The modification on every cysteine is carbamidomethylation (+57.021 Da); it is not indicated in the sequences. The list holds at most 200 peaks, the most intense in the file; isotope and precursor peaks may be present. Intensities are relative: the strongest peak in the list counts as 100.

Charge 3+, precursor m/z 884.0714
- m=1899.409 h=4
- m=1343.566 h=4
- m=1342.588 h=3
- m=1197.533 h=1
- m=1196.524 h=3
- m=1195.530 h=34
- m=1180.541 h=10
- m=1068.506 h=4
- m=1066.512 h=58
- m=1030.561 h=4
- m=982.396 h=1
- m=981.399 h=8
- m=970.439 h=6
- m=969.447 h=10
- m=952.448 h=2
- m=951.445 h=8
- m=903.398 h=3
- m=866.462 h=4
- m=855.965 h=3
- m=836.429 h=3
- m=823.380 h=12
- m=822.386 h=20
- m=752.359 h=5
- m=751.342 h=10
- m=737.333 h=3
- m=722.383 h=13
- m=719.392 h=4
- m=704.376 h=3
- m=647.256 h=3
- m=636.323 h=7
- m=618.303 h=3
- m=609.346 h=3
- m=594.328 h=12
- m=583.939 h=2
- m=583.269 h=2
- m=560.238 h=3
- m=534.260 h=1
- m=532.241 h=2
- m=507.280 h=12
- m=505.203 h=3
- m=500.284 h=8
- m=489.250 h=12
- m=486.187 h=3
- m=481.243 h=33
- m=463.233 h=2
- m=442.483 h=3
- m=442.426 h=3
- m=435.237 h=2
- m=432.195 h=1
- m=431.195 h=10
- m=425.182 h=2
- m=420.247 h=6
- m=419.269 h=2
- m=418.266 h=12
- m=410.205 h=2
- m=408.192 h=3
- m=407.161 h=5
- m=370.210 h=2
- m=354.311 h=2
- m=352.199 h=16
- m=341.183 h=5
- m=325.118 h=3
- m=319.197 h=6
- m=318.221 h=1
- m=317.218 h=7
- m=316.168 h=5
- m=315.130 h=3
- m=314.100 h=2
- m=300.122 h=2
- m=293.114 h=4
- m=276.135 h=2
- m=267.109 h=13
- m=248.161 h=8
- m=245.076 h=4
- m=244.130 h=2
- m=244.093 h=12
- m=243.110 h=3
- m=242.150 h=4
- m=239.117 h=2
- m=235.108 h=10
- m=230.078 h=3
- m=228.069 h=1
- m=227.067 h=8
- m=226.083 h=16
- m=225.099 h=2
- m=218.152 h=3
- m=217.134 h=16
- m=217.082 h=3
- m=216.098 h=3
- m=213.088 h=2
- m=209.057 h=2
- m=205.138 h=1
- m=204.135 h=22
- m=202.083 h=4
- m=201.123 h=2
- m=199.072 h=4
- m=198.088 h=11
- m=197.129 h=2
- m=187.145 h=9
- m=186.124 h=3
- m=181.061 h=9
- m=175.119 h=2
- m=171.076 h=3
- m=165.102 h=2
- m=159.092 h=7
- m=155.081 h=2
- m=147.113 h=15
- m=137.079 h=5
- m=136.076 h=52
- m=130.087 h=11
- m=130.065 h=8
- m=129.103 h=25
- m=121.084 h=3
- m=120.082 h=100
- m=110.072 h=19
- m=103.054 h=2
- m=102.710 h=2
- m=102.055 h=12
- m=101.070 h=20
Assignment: TIHELQNDEDFQNPFADESTATK (99%)
Formula: C113H168N30O44
Mass error: +3.5 ppm
Intensity explained: 61%
Cleavages seen: 19 of 22
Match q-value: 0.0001
Measured neutral mass: 2649.192 Da
Residues whose order the peaks leave open: T1-H3, E9-D10
Interpreted peaks:
101.070  imm. Q
102.055  imm. E
110.072  imm. H
120.082  imm. F
121.084  imm. F M+1
129.103  y1-18
130.087  y1-17
147.113  y1
187.145  a2
197.129  b2-18
199.072  int. ES-18
202.083  int. ND-28
217.082  int. ES
227.067  int. DE-18
228.069  int. DE-18 M+1
230.078  int. ND
242.150  int. LQ
243.110  int. QN
245.076  int. DE
248.161  y2
267.109  int. HE
276.135  int. FQ
316.168  int. PFA
319.197  y3
352.199  b3
410.205  b7-17(2+)
420.247  y4
431.195  int. PFAD
432.195  int. PFAD M+1
463.233  b4-18
481.243  b4
505.203  int. DFQN
507.280  y5
532.241  b9-17(2+)
560.238  int. PFADE
594.328  b5
618.303  y6-18
636.323  y6
704.376  b6-18
722.383  b6
751.342  y7
822.386  y8
836.429  b7
951.445  b8
952.448  b8 M+1
969.447  y9
1066.512  y10
1180.541  y11
1195.530  b10
1196.524  b10 M+1
1197.533  b10 M+2
1342.588  b11

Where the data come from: Sample details: organism: Treponema sp. T19; material: cell pellet. Proteolysis was carried out with trypsin. Note that the instrument was Q Exactive.